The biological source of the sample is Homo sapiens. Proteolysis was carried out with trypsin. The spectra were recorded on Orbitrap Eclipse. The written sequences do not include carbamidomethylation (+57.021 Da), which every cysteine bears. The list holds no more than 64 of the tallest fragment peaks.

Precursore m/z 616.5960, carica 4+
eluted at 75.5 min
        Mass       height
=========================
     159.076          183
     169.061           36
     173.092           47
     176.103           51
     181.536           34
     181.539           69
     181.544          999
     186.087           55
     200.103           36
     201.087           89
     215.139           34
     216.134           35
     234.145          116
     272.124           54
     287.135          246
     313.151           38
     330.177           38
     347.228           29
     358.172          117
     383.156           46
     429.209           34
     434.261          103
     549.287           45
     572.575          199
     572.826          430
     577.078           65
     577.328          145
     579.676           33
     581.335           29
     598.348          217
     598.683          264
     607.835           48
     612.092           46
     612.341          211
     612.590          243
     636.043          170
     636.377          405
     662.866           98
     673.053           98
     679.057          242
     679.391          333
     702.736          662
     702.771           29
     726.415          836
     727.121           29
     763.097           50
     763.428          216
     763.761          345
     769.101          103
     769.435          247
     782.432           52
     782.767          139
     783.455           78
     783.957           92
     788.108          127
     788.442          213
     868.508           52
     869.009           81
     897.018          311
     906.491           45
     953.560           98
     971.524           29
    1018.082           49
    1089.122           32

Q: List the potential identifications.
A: TGQAAELGGLLKYVRPFLN[Deamidated]SISK (confidence 99%)

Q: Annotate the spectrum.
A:
| m/z | ion |
|---|---|
| 159.076 | b2 |
| 173.092 | internal AE-CO |
| 186.087 | internal GQ |
| 200.103 | internal QA |
| 201.087 | internal AE |
| 216.134 | y2-H2O |
| 234.145 | y2 |
| 272.124 | internal AAE |
| 287.135 | b3 |
| 330.177 | a4 |
| 347.228 | y3 |
| 358.172 | b4 |
| 429.209 | b5 |
| 434.261 | y4 |
| 549.287 | y5 |
| 572.826 | y10-NH3++ |
| 577.078 | y21++++ |
| 577.328 | y21++++ 13C |
| 581.335 | y10++ |
| 598.348 | y16+++ |
| 598.683 | y16+++ 13C |
| 612.092 | p-H2O++++ |
| 612.341 | p-NH3++++ |
| 612.590 | p-NH3++++ 13C |
| 636.043 | y17+++ |
| 662.866 | y11++ |
| 679.057 | y18+++ |
| 679.391 | y18+++ 13C |
| 702.736 | y19+++ |
| 726.415 | y20+++ |
| 769.101 | y21+++ |
| 769.435 | y21+++ 13C |
| 783.455 | y13++ |
| 783.957 | y13++ 13C |
| 788.108 | y22+++ |
| 788.442 | y22+++ 13C |
| 868.508 | y15++ |
| 869.009 | y15++ 13C |
| 897.018 | y16++ |
| 906.491 | y8 |
| 953.560 | y17++ |
| 1018.082 | y18++ |
| 1089.122 | y20++ |